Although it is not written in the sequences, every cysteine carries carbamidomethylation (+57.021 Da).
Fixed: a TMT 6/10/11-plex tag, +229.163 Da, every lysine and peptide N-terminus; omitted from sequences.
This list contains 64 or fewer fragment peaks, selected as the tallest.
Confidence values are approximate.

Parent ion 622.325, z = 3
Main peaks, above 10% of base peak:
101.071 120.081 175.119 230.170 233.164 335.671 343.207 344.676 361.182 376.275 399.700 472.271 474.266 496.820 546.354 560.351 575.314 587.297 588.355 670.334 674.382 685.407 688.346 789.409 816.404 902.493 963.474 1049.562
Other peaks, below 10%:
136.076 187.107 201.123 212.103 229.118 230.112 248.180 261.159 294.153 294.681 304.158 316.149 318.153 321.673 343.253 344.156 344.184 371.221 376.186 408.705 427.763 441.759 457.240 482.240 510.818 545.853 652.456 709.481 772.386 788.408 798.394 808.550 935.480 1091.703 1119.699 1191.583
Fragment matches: {"y1": 175.12, "y2": 304.16, "y3": 361.18, "y4": 474.27, "y5": 575.31, "y6": 674.38, "y7": 789.41, "y8": 902.49, "y9": 1049.56, "b2": 472.27, "b3": 587.30, "b4": 688.35, "b5": 816.40, "b6": 963.47, "b8": 1191.58, "y3-NH3": 344.16, "y4-NH3": 457.24, "y7-NH3": 772.39, "b4-H2O": 670.33, "b5-H2O": 798.39, "a5": 788.41, "a6": 935.48, "int VT": 201.12, "int TQ-H2O": 212.10, "int ID": 229.12, "int TQ": 230.11, "int FI-CO": 233.16, "int FI": 261.16, "int DVT": 316.15, "int FID": 376.19, "Q immonium": 101.07, "F immonium": 120.08, "intact tag": 230.17}
Rank 1: NQDTQFIDVTLGER 99%
PTMs: only the fixed ones; Chemical formula: C77[13C]4H130N21[15N]O28; Theoretical neutral mass: 1863.9529 Da; Intensity explained: 62%; Bonds covered: 12 of 13; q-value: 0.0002; Source protein: Probable periplasmic serine endoprotease DegP-like (DQK91_11640, A0A6P1ZI47); Position in protein: 348-361; Measured neutral mass: 1863.953 Da; Residues the ladder does not order: N1-Q2

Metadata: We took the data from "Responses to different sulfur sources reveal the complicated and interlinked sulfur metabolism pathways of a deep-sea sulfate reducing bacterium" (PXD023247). The sample analysed here came from Oceanidesulfovibrio marinus. Experimental condition: run type: fraction series; strain: CS1; material: cells. Protease for the digest: trypsin. Instrument and fragmentation method: Q Exactive Plus, HCD.